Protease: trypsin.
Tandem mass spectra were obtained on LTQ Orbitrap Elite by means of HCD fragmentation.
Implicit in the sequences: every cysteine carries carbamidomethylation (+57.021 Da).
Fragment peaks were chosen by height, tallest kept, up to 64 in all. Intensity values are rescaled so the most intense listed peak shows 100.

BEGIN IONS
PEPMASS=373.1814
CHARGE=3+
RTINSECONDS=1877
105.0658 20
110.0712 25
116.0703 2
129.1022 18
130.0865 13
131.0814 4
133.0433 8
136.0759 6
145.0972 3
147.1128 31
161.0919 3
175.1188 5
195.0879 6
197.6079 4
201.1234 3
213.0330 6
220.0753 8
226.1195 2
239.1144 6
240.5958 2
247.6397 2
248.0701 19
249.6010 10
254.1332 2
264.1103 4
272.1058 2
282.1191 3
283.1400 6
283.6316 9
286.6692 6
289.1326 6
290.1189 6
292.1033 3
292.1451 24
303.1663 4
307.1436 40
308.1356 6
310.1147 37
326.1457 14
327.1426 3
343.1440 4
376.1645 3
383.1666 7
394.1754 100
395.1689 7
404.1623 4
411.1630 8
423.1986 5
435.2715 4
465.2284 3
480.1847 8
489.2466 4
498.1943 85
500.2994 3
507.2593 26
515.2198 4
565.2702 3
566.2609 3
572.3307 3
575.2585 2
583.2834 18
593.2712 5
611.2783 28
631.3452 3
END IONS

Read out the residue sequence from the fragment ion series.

Since the precursor at m/z 373.1814 has charge 3+, its neutral mass is 1116.522 Da.

The y ladder begins at 19.018 (water plus a proton) and is read from the C-terminus:
y1 147.1128: +128.0950 = K
y2 307.1436: +160.0308 = C(+57.02)
y3 394.1754: +87.0318 = S
y4 507.2593: +113.0839 = L/I
The gap from the last y ion to the whole peptide (MH+) is 610.27, which corresponds to an unassigned stretch

b ladder as read from the N-terminus, with a proton (1.007) as the base:
b 326.1457: +325.1384 = an unassigned stretch
b 383.1666: +57.0209 = G
b 498.1943: +115.0277 = D
b 611.2783: +113.0840 = L/I

Together the steps give [325.1384]GDLLSCK, with each open stretch written as its mass. Any L could be I.

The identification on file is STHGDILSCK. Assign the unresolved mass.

- STH: calculated 325.139, observed 325.1384
Whole peptide: calculated 1116.523 Da, measured 1116.522.

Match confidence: 0.99
Peak assignments: 147.1128 (y1), 307.1436 (y2), 394.1754 (y3), 507.2593 (y4), 254.1332 (y4(2+)), 465.2284 (y8(2+)), 326.1457 (b3), 383.1666 (b4), 498.1943 (b5), 249.6010 (b5(2+)), 611.2783 (b6), 129.1022 (y1-H2O), 130.0865 (y1-NH3), 289.1326 (y2-H2O), 290.1189 (y2-NH3), 376.1645 (y3-H2O), 489.2466 (y4-H2O), 308.1356 (b3-H2O), 480.1847 (b5-H2O), 240.5958 (b5-H2O(2+)), 593.2712 (b6-H2O), 161.0919 (a2), 583.2834 (a6), 195.0879 (internal HG), 201.1234 (internal LS), 220.0753 (internal SC-CO), 239.1144 (internal TH), 248.0701 (internal SC), 310.1147 (internal HGD), 411.1630 (internal THGD), 423.1986 (internal HGDI), 110.0712 (imm(H)), 133.0433 (imm(C(cam)))